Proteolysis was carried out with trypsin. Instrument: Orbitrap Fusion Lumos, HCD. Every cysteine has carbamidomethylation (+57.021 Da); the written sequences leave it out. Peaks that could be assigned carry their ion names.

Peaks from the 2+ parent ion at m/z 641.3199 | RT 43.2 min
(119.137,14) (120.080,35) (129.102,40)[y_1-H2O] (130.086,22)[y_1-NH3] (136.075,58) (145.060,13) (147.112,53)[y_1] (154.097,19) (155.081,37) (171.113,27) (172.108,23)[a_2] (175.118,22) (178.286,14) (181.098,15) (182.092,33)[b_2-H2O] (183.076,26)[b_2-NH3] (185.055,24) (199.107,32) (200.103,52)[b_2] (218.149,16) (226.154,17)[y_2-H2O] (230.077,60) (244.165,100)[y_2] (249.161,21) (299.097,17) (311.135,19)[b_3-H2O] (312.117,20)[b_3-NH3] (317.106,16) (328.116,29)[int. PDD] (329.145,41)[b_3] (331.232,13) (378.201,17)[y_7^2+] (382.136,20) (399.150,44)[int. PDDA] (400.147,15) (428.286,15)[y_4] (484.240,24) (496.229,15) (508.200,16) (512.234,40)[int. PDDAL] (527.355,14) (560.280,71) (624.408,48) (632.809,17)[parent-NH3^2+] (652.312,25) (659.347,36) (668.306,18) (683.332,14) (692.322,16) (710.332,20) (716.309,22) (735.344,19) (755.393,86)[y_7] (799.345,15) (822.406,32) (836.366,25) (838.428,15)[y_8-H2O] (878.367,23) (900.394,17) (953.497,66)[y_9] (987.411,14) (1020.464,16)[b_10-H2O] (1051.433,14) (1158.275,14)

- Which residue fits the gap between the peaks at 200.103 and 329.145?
  A difference of 129.042 is observed; it matches glutamate (E), residue mass 129.043.

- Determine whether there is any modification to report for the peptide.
  No.

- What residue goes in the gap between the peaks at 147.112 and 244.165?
  Difference 97.053, in line with proline (P) (residue mass 97.053).

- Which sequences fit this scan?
  QAEPTPDDALPK
Assignment confidence: firm, 99%

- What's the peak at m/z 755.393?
  Ion: y_7. m/z: 755.393. Corresponds to the last 7 residues (PDDALPK), charge 1+.

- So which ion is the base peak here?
  m/z 244.165, ion y_2, the last 2 residues (PK), charge 1+.

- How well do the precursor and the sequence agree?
  The theoretical m/z is 641.3197, which gives an error of +0.3 ppm.